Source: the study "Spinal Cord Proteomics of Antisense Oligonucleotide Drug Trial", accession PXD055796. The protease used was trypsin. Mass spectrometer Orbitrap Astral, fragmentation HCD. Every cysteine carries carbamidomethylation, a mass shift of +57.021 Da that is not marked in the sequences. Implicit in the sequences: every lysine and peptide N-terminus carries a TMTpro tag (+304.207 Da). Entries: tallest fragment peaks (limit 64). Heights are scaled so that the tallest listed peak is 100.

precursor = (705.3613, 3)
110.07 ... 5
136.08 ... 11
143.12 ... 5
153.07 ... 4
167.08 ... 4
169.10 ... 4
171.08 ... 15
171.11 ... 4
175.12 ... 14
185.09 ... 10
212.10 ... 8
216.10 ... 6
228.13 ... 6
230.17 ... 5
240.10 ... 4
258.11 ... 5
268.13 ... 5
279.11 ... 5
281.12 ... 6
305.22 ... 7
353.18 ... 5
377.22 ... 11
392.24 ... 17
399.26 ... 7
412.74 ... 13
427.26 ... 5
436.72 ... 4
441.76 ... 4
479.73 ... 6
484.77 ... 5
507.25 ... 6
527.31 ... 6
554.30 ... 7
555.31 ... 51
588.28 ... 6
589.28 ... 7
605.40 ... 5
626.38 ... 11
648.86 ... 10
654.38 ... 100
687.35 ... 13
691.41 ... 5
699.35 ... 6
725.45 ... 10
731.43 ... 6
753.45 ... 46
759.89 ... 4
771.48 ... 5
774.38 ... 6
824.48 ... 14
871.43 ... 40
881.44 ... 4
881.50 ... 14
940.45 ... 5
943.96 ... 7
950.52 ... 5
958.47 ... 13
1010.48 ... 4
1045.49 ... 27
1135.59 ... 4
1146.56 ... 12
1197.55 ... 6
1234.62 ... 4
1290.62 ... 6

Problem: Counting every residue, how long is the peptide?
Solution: Number of residues: 17.

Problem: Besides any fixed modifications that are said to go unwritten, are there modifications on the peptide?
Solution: Nope.

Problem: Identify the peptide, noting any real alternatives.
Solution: SYVVAGSTSSPSVSYYR
Match probability: 0.99

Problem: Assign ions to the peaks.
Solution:
654.38,b3
555.31,b2
753.45,b4
871.43,y7
1045.49,y9
392.24,b1
881.50,b6
175.12,y1
824.48,b5
958.47,y8
687.35,y5
1146.56,y10
626.38,a3
136.08,immonium Y
185.09,int(SP)
725.45,a4
527.31,a2
216.10,int(AGS)
588.28,y4
479.73,y8²⁺
699.35,precursor-H2O³⁺
774.38,y6
228.13,int(VAG)
950.52,b7-H2O
143.12,int(VA-CO)
940.45,y8-H2O
171.11,int(VA)
167.08,int(SP-H2O)

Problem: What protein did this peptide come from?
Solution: Phosphoinositide 3-kinase regulatory subunit 4 (PIK3R4, Q99570), residues 1276 to 1292.

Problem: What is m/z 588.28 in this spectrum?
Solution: The peak at m/z 588.28 belongs to y4, i.e. the last 4 residues (SYYR), charge 1+.

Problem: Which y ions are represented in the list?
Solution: y1, y4, y5, y6, y7, y8, y9 and y10.